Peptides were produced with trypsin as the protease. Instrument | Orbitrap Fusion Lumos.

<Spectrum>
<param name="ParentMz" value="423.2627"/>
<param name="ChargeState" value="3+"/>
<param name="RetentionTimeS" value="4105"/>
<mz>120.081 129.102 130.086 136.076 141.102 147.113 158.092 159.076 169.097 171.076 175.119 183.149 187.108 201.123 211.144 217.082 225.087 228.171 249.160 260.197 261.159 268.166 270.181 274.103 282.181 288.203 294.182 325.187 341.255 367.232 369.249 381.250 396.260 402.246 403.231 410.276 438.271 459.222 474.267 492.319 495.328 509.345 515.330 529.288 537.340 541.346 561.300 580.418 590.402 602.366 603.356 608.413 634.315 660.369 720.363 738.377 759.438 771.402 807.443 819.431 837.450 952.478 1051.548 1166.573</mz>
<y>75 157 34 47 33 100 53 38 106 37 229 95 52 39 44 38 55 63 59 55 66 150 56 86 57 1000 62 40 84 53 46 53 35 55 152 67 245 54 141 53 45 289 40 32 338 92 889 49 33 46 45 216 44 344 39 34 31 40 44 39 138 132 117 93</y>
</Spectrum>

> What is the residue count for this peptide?
Length: 12 residues.

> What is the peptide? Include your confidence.
VKLPAVVSADLR (high)

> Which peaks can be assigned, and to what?
141.102 internal-PA-28; 158.092 y1-17; 159.076 internal-SA; 169.097 internal-PA; 175.119 y1; 187.108 internal-VS; 211.144 b2-17; 228.171 b2; 268.166 internal-PAV; 270.181 internal-AVV; 274.103 internal-SAD; 282.181 internal-LPA; 288.203 y2; 341.255 b3; 367.232 internal-PAVV; 381.250 internal-LPAV; 403.231 y3; 410.276 internal-KLPA; 474.267 y4; 492.319 b5-17; 509.345 b5; 561.300 y5; 580.418 a6; 590.402 b6-18; 608.413 b6; 660.369 y6; 759.438 y7

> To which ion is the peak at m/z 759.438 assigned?
m/z 759.438 is y7: the last 7 residues (VVSADLR), charge 1+.

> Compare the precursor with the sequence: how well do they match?
Calculated m/z 423.2626 implies an error of +0.2 ppm.

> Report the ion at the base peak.
That's y2 at m/z 288.203, in other words the last 2 residues (LR), charge 1+.